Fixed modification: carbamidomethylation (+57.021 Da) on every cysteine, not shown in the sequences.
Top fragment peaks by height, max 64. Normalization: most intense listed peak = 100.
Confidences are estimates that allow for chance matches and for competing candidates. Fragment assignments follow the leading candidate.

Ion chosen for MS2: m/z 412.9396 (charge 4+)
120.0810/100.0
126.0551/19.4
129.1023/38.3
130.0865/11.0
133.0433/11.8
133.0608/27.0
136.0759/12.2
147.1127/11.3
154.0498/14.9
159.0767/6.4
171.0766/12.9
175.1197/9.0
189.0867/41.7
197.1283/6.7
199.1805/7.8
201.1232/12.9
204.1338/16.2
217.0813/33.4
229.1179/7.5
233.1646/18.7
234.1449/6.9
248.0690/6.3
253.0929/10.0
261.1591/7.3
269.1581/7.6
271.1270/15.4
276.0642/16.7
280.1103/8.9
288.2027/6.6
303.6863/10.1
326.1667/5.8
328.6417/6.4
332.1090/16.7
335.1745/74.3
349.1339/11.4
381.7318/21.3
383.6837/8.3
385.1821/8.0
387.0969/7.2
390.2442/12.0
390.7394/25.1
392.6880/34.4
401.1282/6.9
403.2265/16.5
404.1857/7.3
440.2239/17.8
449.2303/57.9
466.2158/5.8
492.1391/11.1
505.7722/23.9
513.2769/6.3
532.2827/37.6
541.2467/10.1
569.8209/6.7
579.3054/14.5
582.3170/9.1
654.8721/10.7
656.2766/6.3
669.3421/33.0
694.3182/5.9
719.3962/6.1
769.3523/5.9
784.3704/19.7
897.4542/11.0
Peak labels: imm(F) (120.0810), y6++ (335.1745), y8++ (449.2303), a2 (189.0867), y1-H2O (129.1023), y5 (532.2827), y7++ (392.6880), b2 (217.0813), y6 (669.3421), y9++ (505.7722), y7 (784.3704), y8-H2O++ (440.2239), b3 (332.1090), y2 (204.1338), y10++ (579.3054), imm(C(cam)) (133.0433), y1 (147.1127), b4 (492.1391), y8 (897.4542), y1-NH3 (130.0865), y7-H2O++ (383.6837), y6-H2O++ (326.1667)
First choice: SEDCFILDHGK[+27.9949]DGK (0.85); else none of these (0.15)
Mods: formylation on K11; Chemical formula: C69H105N19O26S; Monoisotopic mass: 1647.7199 Da; Backbone bonds with an ion: 10 of 13; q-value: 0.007; Residues the ladder does not order: S1-E2, G10-D12

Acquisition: Derived from Homo sapiens. The digesting enzyme was trypsin. Instrument = Q Exactive HF; fragmentation = HCD.